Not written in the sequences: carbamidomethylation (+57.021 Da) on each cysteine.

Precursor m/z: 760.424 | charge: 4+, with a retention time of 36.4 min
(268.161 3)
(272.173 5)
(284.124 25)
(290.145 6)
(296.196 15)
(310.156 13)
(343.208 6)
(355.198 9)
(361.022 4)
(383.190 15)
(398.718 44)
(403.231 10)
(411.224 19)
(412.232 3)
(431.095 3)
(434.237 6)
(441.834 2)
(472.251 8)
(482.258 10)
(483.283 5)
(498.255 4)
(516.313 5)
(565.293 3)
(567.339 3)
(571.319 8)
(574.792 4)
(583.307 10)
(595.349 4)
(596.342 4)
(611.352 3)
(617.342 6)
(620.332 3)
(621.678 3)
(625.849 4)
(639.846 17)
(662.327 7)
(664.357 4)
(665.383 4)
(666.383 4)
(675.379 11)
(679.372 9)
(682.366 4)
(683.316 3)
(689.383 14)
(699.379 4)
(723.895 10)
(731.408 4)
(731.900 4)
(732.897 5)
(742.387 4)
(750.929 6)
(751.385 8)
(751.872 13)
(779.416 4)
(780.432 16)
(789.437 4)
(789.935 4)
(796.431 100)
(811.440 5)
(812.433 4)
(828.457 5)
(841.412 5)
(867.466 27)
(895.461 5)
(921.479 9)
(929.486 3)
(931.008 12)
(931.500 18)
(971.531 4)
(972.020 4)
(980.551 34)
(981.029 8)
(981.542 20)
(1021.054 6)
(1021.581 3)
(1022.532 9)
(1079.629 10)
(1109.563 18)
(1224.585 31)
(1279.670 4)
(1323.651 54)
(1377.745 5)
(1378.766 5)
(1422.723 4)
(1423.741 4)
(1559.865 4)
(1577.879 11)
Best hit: KSPAVQAEK(+226.08)LVSIPADVVLAPQVEAPR (confidence 0.90)
Intensity explained: 54%
Cleavages seen: 17 of 26
Organism: Myxococcus xanthus
Order not shown by the fragments: K1-Q6, A7-E8, P14-D16, P26-R27
Annotated peaks:
272.173,y2
284.124,int PAD
343.208,y3
355.198,int SPAV
383.190,int PADV
398.718,y7^2
434.237,y8^2
472.251,y4
482.258,y9-NH3^2
571.319,y5
574.792,b9-NH3^2
583.307,b9^2
595.349,int PADVVL
611.352,b6
639.846,b10^2
683.316,int QAEK(+226.08)
689.383,b11^2
699.379,y6
723.895,b12-H2O^2
731.408,y14^2
732.897,b12^2
779.416,y7-NH3
780.432,b13-H2O^2
789.437,b13^2
789.935,b13^2 M+1
796.431,y7
811.440,b8
867.466,y8
931.008,b16^2
971.531,b17-H2O^2
972.020,b17-NH3^2
980.551,y9
1021.054,b18-H2O^2
1079.629,y10
1377.745,b11
1559.865,b13-H2O
1577.879,b13

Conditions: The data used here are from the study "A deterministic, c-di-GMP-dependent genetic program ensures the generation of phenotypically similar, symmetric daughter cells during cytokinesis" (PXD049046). Sample source (organism): Myxococcus xanthus. Recorded for this sample: material: cells; treatment: biotin 100 µM and cephalexin 35 µg/ml; time: 4 h; medium: 1% CTT liquid medium; extract: streptavidin enrichment of biotinylated proteins, on-bead tryptic digest. Protease for the digest: trypsin. The mass spectrometer used was Orbitrap Exploris 480, with HCD as the fragmentation method.